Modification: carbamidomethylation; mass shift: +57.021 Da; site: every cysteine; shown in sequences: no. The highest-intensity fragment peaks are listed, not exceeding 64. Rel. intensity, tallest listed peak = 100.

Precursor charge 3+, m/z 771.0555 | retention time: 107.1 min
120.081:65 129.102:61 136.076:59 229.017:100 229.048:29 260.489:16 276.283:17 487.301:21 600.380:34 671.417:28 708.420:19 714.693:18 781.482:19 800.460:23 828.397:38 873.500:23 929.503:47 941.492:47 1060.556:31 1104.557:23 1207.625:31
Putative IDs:
- KQQWDAAIYFMEEALQARL, 99%
Formula: C105H159N27O30S | Precursor mass error: -0.9 ppm | Intensity explained: 60% | Precursor neutral mass: 2310.145 Da | Residues whose order the peaks leave open: K1-A7, Q16-L19
Peak annotations: 120.081 [b2-H2O 2+], 136.076 [immonium Y], 487.301 [y4], 600.380 [y5], 671.417 [y6], 800.460 [y7], 828.397 [b7], 929.503 [y8], 941.492 [b8], 1060.556 [y9], 1104.557 [b9], 1207.625 [y10]

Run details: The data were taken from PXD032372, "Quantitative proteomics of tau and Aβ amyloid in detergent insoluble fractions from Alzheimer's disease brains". organism=Homo sapiens. The sample: material: frontal cortex; clinical group: Alzheimer's disease. Proteolysis was carried out with Lys-N. Fragmentation by HCD; spectra measured on Orbitrap Eclipse.